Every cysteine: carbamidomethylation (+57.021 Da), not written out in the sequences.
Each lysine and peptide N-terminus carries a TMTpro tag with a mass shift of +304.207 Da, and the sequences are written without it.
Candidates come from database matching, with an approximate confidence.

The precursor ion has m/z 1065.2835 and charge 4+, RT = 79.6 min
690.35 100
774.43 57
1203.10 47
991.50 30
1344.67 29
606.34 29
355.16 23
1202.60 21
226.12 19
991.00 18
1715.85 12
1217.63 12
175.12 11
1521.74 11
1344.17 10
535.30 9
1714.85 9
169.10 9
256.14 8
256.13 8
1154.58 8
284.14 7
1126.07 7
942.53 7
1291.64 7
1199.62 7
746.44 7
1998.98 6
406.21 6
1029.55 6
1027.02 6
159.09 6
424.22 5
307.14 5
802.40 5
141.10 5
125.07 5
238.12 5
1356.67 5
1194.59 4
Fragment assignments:
y1	175.12
y6	690.35
y18^2	991.00
y23^2	1202.60
y25^2	1344.17
b2	535.30
b3	606.34
b5	774.43
b7	942.53
b8	1029.55
b10	1217.63
b10-18	1199.62
a5	746.44
int(AP-28)	141.10
int(AP)	169.10
int(PQ)	226.12
int(PAS-18)	238.12
int(PAS)	256.13
int(PW-28)	256.14
int(PW)	284.14
int(PQE)	355.16
int(PAPAS)	424.22
W immonium	159.09
y18^2 13C	991.50
y23^2 13C	1203.10
y25^2 13C	1344.67
Best hit: TEAPAPASSTPQEPWPGPTAPSPTSRPPWAVDPAFAER (prob. 0.90)
Mods: only the fixed ones | Share of listed intensity explained: 84% | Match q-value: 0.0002 | Protein match: PDZ and LIM domain protein 7 (PDLIM7, Q9NR12) | Protein positions: 196-233 | Organism: Homo sapiens

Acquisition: Taxon: Homo sapiens. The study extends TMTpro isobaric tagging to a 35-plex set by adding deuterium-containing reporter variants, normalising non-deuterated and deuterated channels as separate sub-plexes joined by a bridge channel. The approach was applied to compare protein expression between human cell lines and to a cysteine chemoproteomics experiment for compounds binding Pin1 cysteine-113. The sample: material: cells. Digestion of the proteins employed trypsin. Fragmentation | HCD.